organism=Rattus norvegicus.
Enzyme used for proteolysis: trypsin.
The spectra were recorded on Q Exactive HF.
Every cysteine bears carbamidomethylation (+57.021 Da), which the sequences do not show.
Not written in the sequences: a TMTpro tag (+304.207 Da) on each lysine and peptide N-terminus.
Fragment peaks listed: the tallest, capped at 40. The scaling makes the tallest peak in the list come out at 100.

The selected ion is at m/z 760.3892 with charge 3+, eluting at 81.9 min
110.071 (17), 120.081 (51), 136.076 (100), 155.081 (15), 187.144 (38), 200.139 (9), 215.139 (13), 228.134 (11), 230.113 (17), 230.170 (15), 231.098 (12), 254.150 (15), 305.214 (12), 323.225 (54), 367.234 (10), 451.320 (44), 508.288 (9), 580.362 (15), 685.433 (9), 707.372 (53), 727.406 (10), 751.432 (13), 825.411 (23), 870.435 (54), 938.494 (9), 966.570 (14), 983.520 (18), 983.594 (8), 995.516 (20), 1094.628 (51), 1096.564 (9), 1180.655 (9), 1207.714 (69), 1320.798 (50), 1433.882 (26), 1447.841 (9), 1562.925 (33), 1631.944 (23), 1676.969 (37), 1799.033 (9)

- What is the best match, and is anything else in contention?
  CIEYIEATGLSTEGIYR
Reliability: very strong
Other candidates: n/a

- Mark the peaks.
  imm(Y) = 136.076 | int(ATG) = 230.113 | whole tag = 305.214 | y4 = 508.288 | b3 = 707.372 | y7 = 825.411 | b4 = 870.435 | y8 = 938.494 | b5 = 983.520 | y9 = 995.516 | y10 = 1096.564

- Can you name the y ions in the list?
  y4, y7, y8, y9 and y10.

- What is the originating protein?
  Rho GTPase-activating protein 35 (Arhgap35, P81128), residues 1268 to 1284.